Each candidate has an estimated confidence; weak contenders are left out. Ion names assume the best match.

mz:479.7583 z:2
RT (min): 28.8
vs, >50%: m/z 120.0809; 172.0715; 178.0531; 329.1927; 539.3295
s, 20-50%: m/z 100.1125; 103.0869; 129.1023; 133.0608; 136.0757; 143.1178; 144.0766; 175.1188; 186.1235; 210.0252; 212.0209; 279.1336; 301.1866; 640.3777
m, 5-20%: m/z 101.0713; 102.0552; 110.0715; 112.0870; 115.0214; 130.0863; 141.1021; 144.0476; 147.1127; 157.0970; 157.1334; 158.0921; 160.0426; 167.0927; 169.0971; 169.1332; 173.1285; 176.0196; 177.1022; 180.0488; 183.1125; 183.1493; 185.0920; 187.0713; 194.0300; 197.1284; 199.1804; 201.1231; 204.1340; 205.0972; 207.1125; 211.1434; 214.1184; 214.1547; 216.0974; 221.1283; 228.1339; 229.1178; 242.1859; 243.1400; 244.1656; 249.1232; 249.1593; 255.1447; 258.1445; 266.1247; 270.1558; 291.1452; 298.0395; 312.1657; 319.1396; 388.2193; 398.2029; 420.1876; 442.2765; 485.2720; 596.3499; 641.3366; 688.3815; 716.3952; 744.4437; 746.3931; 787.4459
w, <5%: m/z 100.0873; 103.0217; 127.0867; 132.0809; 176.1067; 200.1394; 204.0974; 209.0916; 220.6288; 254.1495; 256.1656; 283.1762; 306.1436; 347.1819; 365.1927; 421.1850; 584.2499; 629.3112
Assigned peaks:
mz,ion
112.0870,imm(R-NH3)
120.0809,imm(F)
144.0766,a2+
158.0921,y1-NH3+
172.0715,b2+
175.1188,y1+
291.1452,a3+
306.1436,int GFT
312.1657,y3-NH3+
319.1396,b3+
329.1927,y3+
420.1876,b4+
442.2765,y4+
539.3295,y5+
640.3777,y6+
787.4459,y7+
Possible peptides:
* [Carbamidomethyl]-GGFTPIPGR	70%

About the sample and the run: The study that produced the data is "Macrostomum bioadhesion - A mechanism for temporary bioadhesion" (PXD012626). Origin (species): Macrostomum lignano. Conditions of this sample: strain: DV1; material: adhesive footprints. Digestion: trypsin. Fragmentation by HCD; spectra measured on Q Exactive.